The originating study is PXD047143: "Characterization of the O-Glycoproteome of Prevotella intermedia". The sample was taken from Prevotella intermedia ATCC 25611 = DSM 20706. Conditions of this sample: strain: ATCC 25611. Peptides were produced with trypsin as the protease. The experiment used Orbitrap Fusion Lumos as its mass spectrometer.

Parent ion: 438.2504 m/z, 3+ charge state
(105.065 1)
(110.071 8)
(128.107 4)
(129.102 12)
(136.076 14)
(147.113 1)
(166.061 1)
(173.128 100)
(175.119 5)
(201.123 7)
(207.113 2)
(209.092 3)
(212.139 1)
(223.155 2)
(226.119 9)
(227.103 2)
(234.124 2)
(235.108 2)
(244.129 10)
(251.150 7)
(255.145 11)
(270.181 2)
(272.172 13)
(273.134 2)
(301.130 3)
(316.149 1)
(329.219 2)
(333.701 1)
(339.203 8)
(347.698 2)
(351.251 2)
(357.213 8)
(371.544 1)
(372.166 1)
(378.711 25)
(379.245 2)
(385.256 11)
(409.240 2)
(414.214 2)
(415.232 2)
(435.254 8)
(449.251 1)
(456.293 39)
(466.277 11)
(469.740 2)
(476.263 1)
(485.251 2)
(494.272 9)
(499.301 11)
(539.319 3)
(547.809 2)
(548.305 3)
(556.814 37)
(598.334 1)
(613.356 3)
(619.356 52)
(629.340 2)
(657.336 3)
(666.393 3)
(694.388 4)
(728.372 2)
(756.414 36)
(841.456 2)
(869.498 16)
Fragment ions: 175.119 = y1 +R, 272.172 = y2 +P, 385.256 = y3 +L, 456.293 = y4 +A, 619.356 = y5 +Y, 756.414 = y6 +H, 378.711 = y6++, 869.498 = y7 +L, 435.254 = y7++, 499.301 = y8++ +K, 556.814 = y9++ +D, 371.544 = y9+++, 613.356 = y10++ +I, 409.240 = y10+++, 201.123 = b2 +SI, 316.149 = b3 +D, 694.388 = b6 +KLH, 347.698 = b6++, 255.145 = y2-NH3, 547.809 = y9-H2O++, 548.305 = y9-NH3++, 539.319 = b5-H2O, 173.128 = a2, 666.393 = a6, 207.113 = internal YA-CO, 223.155 = internal LH-CO, 235.108 = internal YA, 244.129 = internal DK, 251.150 = internal LH, 273.134 = internal HY-CO, 301.130 = internal HY, 357.213 = internal IDK, 372.166 = internal HYA, 379.245 = internal KLH, 414.214 = internal LHY, 485.251 = internal LHYA, 494.272 = internal DKLH, 110.071 = imm H, 136.076 = imm Y
Candidate: SIDKLHYALPR
Reliability: confident, 99%
Mods: none
Cleavages seen: 10 of 10